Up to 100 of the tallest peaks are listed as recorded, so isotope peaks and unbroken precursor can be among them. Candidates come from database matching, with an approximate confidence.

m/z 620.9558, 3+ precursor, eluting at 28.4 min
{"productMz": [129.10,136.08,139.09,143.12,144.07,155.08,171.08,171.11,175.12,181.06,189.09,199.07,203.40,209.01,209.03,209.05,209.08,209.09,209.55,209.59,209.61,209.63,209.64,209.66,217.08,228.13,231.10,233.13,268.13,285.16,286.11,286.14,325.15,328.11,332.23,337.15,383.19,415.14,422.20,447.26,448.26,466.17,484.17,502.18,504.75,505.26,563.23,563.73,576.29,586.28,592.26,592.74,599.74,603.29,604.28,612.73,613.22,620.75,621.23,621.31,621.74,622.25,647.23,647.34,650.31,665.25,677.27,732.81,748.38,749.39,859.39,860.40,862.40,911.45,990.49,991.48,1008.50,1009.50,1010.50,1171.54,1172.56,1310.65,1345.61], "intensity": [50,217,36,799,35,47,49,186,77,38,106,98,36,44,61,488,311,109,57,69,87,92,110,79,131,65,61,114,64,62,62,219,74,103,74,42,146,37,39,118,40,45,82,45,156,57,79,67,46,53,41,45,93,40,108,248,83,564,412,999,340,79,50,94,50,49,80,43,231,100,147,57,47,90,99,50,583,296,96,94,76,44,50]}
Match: GIDTESSYPYTAEDGKK
Assignment confidence: very high
PTMs: none
Molecular formula: C80H121N19O32
Calculated monoisotopic mass: 1859.8425 Da
Share of listed intensity explained: 38%
Observed mass: 1859.846 Da
Explained peaks:
y1-H2O 129.10
imm(Y) 136.08
a2 143.12
b2 171.11
int DT-CO 189.09
int DT-H2O 199.07
int DT 217.08
int TE 231.10
b3-H2O 268.13
b3 286.14
y3 332.23
y4 447.26
y4 iso1 448.26
y9 2+ 504.75
y9 2+ iso1 505.26
y5 576.29
y10 2+ 586.28
y6 647.34
y7 748.38
y7 iso1 749.39
y8 911.45
y9-H2O 990.49
y9-NH3 991.48
y9 1008.50
y9 iso1 1009.50
y9 iso2 1010.50

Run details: In terms of species, the sample is from Dictyostelium discoideum. Conditions of this sample: material: culture supernatant (secretome); treatment: starvation; time: 6 h; medium: phosphate buffer-sorbitol with 100 µM CaCl2. Digestion of the proteins employed trypsin. MS used: Q Exactive.